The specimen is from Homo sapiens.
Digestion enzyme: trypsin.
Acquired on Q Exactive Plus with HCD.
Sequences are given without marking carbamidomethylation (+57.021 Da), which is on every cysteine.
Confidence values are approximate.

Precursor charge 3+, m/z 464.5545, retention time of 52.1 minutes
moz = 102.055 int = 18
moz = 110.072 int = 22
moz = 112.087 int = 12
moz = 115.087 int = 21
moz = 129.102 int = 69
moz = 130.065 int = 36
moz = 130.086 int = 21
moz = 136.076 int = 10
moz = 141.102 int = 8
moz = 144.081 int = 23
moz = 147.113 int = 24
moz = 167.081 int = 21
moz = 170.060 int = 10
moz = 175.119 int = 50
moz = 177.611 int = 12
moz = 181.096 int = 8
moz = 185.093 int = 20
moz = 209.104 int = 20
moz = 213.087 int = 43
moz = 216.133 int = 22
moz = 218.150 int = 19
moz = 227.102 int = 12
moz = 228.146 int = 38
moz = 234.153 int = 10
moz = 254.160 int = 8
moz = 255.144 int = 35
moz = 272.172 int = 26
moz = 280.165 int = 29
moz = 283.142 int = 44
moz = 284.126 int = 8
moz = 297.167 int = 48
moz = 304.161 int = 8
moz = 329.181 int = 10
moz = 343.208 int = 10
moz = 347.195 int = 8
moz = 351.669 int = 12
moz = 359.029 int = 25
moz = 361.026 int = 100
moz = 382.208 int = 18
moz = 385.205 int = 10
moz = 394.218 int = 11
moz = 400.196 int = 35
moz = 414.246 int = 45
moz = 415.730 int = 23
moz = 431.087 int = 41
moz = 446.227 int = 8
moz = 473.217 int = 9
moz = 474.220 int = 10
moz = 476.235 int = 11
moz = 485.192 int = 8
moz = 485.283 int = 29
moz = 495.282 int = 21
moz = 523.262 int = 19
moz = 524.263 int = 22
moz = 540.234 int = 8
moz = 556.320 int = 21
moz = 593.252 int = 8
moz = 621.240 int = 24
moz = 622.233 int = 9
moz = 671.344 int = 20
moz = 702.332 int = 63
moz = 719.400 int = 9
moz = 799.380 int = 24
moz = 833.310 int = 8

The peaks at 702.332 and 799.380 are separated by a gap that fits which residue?
Gap 97.048: proline (P), residue mass 97.053.

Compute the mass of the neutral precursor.
The calculation (m/z − 1.00728) × 3 returns 1390.642 Da.

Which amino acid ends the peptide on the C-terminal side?
The residue is lysine (K).

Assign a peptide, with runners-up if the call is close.
- SKS(ph)PLPPEEEAK: firm, 98%

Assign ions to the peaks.
147.113 is y_1, 218.150 is y_2, 347.195 is y_3, 476.235 is y_4, 702.332 is y_6, 351.669 is y_6²⁺, 799.380 is y_7, 400.196 is y_7²⁺, 216.133 is b_2, 129.102 is y_1-H2O, 130.086 is y_1-NH3, 329.181 is y_3-H2O, 382.208 is b_4-H3PO4, 102.055 is immonium E